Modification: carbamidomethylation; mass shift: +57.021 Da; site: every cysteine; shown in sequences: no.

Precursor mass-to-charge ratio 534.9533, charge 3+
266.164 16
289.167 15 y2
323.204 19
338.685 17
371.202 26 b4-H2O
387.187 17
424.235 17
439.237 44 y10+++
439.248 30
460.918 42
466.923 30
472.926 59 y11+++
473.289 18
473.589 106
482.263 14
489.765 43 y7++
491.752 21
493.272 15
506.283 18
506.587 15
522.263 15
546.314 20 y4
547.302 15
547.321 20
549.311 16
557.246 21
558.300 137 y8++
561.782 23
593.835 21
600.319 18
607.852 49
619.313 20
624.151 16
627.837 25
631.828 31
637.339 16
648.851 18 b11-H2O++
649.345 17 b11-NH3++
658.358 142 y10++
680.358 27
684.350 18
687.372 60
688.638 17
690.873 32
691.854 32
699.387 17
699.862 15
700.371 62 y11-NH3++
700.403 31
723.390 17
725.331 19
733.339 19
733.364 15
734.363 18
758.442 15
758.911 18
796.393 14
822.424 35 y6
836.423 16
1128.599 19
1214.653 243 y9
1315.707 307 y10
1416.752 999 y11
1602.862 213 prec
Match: SVTTVHRFEKENR (confident, 99%)
Elemental formula: C68H111N23O22
Calculated monoisotopic mass: 1601.8274 Da
Precursor mass error: +6.6 ppm
Explained intensity: 68%
Bond coverage: 8 of 12
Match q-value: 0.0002
Precursor neutral mass: 1601.838 Da
Order taken from the database: S1-V2, F8-E9, K10-E11, N12-R13

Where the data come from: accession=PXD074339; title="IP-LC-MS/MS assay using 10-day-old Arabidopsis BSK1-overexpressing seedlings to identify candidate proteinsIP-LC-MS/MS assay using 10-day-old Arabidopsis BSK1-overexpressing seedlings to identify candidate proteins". Sample organism: Arabidopsis thaliana. Experimental condition: material: seedlings; time: 10 days; extract: anti-GFP immunoprecipitation. Protein digestion was performed with trypsin. Setup: timsTOF Pro, CID.